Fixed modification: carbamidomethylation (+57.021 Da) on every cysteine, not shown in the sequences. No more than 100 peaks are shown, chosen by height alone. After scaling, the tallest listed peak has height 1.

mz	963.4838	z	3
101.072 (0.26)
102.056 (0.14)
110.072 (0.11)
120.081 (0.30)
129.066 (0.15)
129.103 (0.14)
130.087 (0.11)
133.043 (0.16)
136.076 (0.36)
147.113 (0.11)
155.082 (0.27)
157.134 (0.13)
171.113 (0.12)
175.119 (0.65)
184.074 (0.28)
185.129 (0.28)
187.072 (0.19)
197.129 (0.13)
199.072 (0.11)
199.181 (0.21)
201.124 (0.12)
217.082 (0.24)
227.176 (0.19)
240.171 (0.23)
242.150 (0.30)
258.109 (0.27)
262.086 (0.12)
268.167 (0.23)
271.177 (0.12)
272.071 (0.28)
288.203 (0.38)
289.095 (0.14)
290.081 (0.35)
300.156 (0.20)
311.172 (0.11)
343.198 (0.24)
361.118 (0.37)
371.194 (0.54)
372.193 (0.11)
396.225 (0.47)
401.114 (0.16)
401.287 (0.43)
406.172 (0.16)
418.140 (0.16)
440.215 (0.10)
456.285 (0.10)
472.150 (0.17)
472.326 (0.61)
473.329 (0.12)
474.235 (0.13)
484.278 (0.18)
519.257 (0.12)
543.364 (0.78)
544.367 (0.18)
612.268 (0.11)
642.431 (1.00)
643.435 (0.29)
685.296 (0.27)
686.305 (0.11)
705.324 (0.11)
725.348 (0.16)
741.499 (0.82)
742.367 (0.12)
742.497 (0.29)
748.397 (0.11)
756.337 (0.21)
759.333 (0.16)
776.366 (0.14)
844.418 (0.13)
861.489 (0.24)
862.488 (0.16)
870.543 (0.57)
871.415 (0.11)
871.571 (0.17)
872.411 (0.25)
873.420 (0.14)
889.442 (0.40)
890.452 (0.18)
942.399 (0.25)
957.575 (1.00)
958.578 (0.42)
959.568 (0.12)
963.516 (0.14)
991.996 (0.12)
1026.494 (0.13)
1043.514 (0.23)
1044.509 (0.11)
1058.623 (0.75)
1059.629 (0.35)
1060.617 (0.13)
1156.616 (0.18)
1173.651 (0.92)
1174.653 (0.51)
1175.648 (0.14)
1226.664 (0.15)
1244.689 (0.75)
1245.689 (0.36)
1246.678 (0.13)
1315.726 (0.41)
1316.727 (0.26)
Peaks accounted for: y9 at 957.58, y6 at 642.43, y11 at 1173.65, y7 at 741.50, y5 at 543.36, y10 at 1058.62, y12 at 1244.69, y1 at 175.12, y4 at 472.33, y8 at 870.54, b4 at 371.19, y11 M+1 at 1174.65, int. PGIQ at 396.23, y3 at 401.29, y9 M+1 at 958.58, y13 at 1315.73, b9 at 889.44, y2 at 288.20, int. CEA at 361.12, y12 M+1 at 1245.69, int. CE at 290.08, y10 M+1 at 1059.63, b3 at 242.15, Imm-F at 120.08, y7 M+1 at 742.50, y6 M+1 at 643.44, int. CE-18 at 272.07, b2 at 185.13, int. PG at 155.08, int. AGE at 258.11, int. PGIQCE at 685.30, y13 M+1 at 1316.73, Imm-Q at 101.07, b9-17 at 872.41, int. DT at 217.08, a4 at 343.20, int. PGI at 268.17, b11 at 1043.51, int. LL-28 at 199.18, int. GEI at 300.16, int. LL at 227.18, int. GE at 187.07, b9 M+1 at 890.45, b5 at 484.28, y5 M+1 at 544.37, Imm-C(cam) at 133.04, b8-17 at 725.35, int. QCE at 418.14, int. SGNF at 406.17, int. AG at 129.07, int. QC at 289.10, y11 M+2 at 1175.65, b9-17 M+1 at 873.42, Imm-E at 102.06, b11-17 at 1026.49, a2 at 157.13, int. CE-28 at 262.09, int. GI at 171.11, y4 M+1 at 473.33, y2-17 at 271.18, y19-17^2 at 992.00, int. IS at 201.12, b8 at 742.37, b11 M+1 at 1044.51, int. PGIQCE M+1 at 686.31, int. DT-18 at 199.07, a5 at 456.29
Proposed peptide: LAGEISGNFPGIQCEAADTSEVVAALLR - secure
Modified residues: only the fixed ones | Molecular formula: C124H202N34O43S | Calculated mass: 2887.4386 Da | Precursor mass error: -3.1 ppm | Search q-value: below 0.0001 | Organism: Neurospora crassa

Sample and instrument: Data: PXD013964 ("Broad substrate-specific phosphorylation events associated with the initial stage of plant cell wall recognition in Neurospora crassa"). Source species: Neurospora crassa. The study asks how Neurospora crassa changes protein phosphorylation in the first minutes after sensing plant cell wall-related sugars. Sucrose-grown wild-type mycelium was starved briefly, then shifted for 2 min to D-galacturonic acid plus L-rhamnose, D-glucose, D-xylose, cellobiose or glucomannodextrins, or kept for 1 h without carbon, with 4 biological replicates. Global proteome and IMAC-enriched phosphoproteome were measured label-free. Recorded for this sample: strain: FGSC 2489; genotype: wild type; medium: Vogel's salts, pre-grown on 2% sucrose; treatment: D-galacturonic acid + L-rhamnose; dose: 1 mM each; time: 2 minute. Digested with trypsin. Measured on Q Exactive.